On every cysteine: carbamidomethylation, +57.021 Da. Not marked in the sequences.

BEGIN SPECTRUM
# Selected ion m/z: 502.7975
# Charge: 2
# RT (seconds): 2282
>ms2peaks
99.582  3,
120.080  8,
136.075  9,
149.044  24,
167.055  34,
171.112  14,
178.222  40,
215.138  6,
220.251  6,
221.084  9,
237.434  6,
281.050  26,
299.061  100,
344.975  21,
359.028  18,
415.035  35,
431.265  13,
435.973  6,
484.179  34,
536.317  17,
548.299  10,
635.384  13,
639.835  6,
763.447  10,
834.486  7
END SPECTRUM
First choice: LGAQVTIFR, probable
Precursor mass error: -1.0 ppm
Explained intensity: 15%
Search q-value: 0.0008
Protein match: von Willebrand factor type A (MSMEI_5359, I7FKG6)
Residues: 614-622
Order taken from the database: L1-G2, T6-R9
Explained peaks: 536.317 y4; 635.384 y5; 763.447 y6; 834.486 y7; 171.112 b2; 120.080 imm(F)

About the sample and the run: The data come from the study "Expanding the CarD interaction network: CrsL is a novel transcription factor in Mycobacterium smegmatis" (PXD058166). The sample comes from Mycolicibacterium smegmatis. Anti-FLAG M2 resin immunoprecipitation from lysates, elution with 3x FLAG peptide, tryptic digestion; nanoLC on Acclaim PepMap100 50 cm column coupled to Orbitrap Fusion Lumos, label-free. Sample details: material: cells; genotype: wild type (untagged); time: stationary phase (24 h); medium: Middlebrook 7H9 with 0.2% glycerol and 0.05% Tween 80; extract: anti-FLAG immunoprecipitation eluate. Protease for the digest: trypsin. The fragmentation method was HCD, and the measurements were made on Orbitrap Fusion Lumos.